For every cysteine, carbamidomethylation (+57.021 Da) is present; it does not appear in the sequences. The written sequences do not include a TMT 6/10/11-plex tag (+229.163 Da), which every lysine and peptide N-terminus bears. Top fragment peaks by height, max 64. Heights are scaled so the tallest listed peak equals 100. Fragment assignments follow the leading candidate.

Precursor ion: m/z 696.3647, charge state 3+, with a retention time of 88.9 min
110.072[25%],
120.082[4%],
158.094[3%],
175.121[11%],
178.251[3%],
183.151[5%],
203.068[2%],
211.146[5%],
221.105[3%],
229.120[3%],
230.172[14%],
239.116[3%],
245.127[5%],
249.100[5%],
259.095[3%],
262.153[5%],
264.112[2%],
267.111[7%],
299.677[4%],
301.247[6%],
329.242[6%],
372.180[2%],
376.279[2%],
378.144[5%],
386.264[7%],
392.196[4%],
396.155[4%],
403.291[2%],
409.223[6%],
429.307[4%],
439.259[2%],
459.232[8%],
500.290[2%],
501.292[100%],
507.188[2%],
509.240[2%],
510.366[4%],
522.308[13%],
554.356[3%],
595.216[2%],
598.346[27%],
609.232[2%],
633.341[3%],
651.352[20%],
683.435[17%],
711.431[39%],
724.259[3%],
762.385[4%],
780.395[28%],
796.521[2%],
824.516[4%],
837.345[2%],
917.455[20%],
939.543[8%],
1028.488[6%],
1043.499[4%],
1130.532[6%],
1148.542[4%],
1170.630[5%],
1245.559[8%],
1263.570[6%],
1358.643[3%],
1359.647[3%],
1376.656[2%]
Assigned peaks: nothing assigned
Rank 1: no reliable match
Precursor neutral mass: 2086.072 Da

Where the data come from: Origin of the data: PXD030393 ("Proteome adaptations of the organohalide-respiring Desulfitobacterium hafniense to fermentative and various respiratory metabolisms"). Organism(s): Desulfitobacterium hafniense DCB-2. The peptides result from digestion with trypsin. Data were collected with HCD fragmentation on Orbitrap Fusion Lumos.